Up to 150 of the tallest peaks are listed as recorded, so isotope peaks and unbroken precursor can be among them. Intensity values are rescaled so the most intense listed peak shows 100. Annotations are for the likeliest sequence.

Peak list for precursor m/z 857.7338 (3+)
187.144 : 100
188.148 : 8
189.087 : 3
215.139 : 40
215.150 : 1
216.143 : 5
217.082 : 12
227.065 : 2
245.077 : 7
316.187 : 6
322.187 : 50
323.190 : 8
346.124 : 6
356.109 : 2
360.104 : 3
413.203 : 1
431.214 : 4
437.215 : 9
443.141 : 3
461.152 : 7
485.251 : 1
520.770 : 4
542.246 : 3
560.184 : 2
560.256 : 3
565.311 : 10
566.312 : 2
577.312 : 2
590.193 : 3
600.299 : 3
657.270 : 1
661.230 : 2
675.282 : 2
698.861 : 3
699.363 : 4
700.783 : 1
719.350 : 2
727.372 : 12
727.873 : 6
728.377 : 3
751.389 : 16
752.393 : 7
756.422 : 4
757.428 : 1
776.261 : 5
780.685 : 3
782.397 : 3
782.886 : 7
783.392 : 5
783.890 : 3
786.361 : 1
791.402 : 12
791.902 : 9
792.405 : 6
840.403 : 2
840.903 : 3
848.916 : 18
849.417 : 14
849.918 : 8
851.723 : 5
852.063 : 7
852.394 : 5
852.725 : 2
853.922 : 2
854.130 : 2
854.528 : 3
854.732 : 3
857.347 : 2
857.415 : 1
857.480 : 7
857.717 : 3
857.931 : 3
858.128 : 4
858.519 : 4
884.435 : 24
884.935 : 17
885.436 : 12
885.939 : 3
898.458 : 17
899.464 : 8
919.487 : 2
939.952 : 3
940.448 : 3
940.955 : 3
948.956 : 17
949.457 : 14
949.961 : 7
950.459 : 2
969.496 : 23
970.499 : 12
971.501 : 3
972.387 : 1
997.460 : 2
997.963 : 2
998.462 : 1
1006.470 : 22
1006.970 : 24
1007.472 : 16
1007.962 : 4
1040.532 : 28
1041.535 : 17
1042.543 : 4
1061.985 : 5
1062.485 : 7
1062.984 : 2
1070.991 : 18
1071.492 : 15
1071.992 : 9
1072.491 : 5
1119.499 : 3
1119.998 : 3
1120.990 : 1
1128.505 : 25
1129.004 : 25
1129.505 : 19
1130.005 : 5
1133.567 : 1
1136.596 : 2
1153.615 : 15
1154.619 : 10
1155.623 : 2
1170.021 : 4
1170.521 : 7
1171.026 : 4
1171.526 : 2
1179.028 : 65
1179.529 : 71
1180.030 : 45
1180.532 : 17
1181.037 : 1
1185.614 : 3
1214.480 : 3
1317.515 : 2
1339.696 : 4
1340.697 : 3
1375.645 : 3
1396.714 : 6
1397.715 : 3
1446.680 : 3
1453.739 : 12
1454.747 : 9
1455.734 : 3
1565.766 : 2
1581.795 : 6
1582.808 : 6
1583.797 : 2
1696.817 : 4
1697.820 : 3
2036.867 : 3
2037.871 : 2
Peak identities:
  322.187 y2
  437.215 y3
  565.311 y4
  751.389 y5
  898.458 y6
  969.496 y7
  485.251 y7²⁺
  1040.532 y8
  520.770 y8²⁺
  1153.615 y9
  577.312 y9²⁺
  1339.696 y10
  1396.714 y11
  698.861 y11²⁺
  1453.739 y12
  727.372 y12²⁺
  1581.795 y13
  791.402 y13²⁺
  1696.817 y14
  848.916 y14²⁺
  884.435 y15²⁺
  948.956 y16²⁺
  1006.470 y17²⁺
  1070.991 y18²⁺
  1128.505 y19²⁺
  1179.028 y20²⁺
  215.139 b2
  316.187 b3
  431.214 b4
  560.256 b5
  675.282 b6
  1136.596 y9-NH3
  782.397 y13-H2O²⁺
  782.886 y13-NH3²⁺
  840.403 y14-NH3²⁺
  939.952 y16-H2O²⁺
  997.460 y17-H2O²⁺
  1061.985 y18-H2O²⁺
  1062.485 y18-NH3²⁺
  1119.499 y19-H2O²⁺
  1170.021 y20-H2O²⁺
  1170.521 y20-NH3²⁺
  413.203 b4-H2O
  542.246 b5-H2O
  657.270 b6-H2O
  972.387 b9-H2O
  1214.480 b12-H2O
  187.144 a2
  851.723 parent-H2O³⁺
  189.087 internal TD-CO
  217.082 internal TD
  227.065 internal DE-H2O
  245.077 internal DE
  346.124 internal TDE
  360.104 internal DED
  461.152 internal TDED
  188.148 a2 iso1
  216.143 b2 iso1
  323.190 y2 iso1
  566.312 y4 iso1
  699.363 y11²⁺ iso1
  727.873 y12²⁺ iso1
  728.377 y12²⁺ iso2
  752.393 y5 iso1
  783.392 y13-NH3²⁺ iso1
  783.890 y13-NH3²⁺ iso2
  791.902 y13²⁺ iso1
  792.405 y13²⁺ iso2
  840.903 y14-NH3²⁺ iso1
  849.417 y14²⁺ iso1
  849.918 y14²⁺ iso2
  852.063 parent-H2O³⁺ iso1
  852.394 parent-H2O³⁺ iso2
  852.725 parent-H2O³⁺ iso3
  884.935 y15²⁺ iso1
  885.436 y15²⁺ iso2
  885.939 y15²⁺ iso3
  899.464 y6 iso1
  940.448 y16-H2O²⁺ iso1
  940.955 y16-H2O²⁺ iso2
  949.457 y16²⁺ iso1
  949.961 y16²⁺ iso2
  950.459 y16²⁺ iso3
  970.499 y7 iso1
  971.501 y7 iso2
  997.963 y17-H2O²⁺ iso1
  998.462 y17-H2O²⁺ iso2
  1006.970 y17²⁺ iso1
  1007.472 y17²⁺ iso2
  1041.535 y8 iso1
  1042.543 y8 iso2
  1062.984 y18-NH3²⁺ iso1
  1071.492 y18²⁺ iso1
  1071.992 y18²⁺ iso2
  1072.491 y18²⁺ iso3
  1119.998 y19-H2O²⁺ iso1
  1129.004 y19²⁺ iso1
  1129.505 y19²⁺ iso2
  1130.005 y19²⁺ iso3
  1154.619 y9 iso1
  1155.623 y9 iso2
  1171.026 y20-NH3²⁺ iso1
  1171.526 y20-NH3²⁺ iso2
  1179.529 y20²⁺ iso1
  1180.030 y20²⁺ iso2
  1180.532 y20²⁺ iso3
  1340.697 y10 iso1
  1397.715 y11 iso1
  1454.747 y12 iso1
  1582.808 y13 iso1
  1697.820 y14 iso1
Candidates, best first: {"TLTDEDEADQGGWLAAFWKDFR": "99%"}
Mods: none
Share of listed intensity explained: 92%
Order not shown by the fragments: T1-L2, F21-R22

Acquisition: The sample was taken from Homo sapiens. Sample details: strain: HEK293T; material: cells; treatment: MAGED2 wild type bait; genotype: MAGED2 wild type. The sample was digested using trypsin. Fragment ions were generated by HCD.